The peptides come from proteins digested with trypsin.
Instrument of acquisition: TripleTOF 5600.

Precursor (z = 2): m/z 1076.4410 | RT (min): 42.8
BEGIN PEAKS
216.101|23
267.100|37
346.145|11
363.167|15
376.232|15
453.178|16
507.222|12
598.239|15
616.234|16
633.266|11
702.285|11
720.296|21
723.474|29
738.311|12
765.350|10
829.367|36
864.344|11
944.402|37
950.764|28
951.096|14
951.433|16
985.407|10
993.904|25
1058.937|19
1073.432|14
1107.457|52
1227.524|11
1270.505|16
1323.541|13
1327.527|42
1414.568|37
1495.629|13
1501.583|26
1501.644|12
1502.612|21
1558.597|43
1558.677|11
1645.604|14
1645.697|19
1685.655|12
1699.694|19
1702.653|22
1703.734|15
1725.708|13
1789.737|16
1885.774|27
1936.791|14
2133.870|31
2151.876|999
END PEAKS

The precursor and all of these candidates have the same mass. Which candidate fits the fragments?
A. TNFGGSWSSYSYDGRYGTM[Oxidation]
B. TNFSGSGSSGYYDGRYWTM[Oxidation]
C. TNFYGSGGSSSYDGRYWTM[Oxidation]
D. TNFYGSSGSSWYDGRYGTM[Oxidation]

B, peptide TNFSGSGSSGYYDGRYWTM[Oxidation]. Ion matches (b and y): 7 for A, 21 for B, 13 for C and 7 for D.

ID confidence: very high, 99%
Explained peaks:
m/z 216.10: b2
m/z 267.10: y2
m/z 346.15: b3-NH3
m/z 363.17: b3
m/z 453.18: y3
m/z 507.22: b5
m/z 598.24: y4-H2O
m/z 616.23: y4
m/z 633.27: b7-H2O
m/z 720.30: b8-H2O
m/z 738.31: b8
m/z 829.37: y6
m/z 864.34: b10-H2O
m/z 944.40: y7
m/z 985.41: b18-NH3^2+
m/z 993.90: b18^2+
m/z 1107.46: y8
m/z 1270.51: y9
m/z 1327.53: y10
m/z 1414.57: y11
m/z 1501.58: y12
m/z 1558.60: y13
m/z 1685.66: y15-NH3
m/z 1699.69: b16
m/z 1702.65: y15
m/z 1725.71: y16-CH4SO
m/z 1789.74: y16
m/z 1885.77: b17
m/z 1936.79: y17
m/z 2151.88: precursor